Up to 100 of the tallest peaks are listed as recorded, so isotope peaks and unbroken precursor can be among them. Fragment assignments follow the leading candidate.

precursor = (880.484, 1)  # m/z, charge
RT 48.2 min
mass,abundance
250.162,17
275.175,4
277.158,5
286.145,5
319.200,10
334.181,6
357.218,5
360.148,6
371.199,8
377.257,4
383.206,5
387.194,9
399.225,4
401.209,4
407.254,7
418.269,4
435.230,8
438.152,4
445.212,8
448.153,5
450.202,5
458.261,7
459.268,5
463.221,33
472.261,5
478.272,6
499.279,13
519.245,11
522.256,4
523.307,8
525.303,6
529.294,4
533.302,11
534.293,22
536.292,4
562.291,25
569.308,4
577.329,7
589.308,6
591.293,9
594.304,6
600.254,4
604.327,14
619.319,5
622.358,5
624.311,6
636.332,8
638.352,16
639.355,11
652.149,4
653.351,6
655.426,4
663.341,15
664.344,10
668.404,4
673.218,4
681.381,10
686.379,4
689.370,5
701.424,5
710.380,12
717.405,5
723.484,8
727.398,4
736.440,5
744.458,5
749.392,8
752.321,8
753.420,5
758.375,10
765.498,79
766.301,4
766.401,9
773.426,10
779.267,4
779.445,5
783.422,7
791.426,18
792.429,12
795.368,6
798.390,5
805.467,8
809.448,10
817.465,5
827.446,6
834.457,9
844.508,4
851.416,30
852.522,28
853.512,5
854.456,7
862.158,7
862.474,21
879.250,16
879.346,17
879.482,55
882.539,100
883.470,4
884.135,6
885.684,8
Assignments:
* 319.200 = y3+
* 418.269 = y4+
* 604.327 = y6+
* 717.405 = y7+
* 277.158 = b2+
* 334.181 = b3+
* 463.221 = b4+
* 562.291 = b5+
* 663.341 = b6+
* 791.426 = b7+
* 529.294 = y5-H2O+
* 445.212 = b4-H2O+
* 773.426 = b7-H2O+
* 435.230 = a4+
* 534.293 = a5+
* 862.474 = prec-H2O+
* 664.344 = b6+ isotope
* 792.429 = b7+ isotope
Top hit: YLGEVTKA
Chance of being right: 99%
Modifications: none
Theoretical neutral mass: 879.4702 Da
Explained intensity: 22%
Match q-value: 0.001
Species: Homo sapiens
Observed mass: 879.477 Da

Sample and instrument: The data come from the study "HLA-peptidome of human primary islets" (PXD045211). Source organism: Homo sapiens. Measurement was carried out with no protease digestion. Mass spectrometer: timsTOF SCP.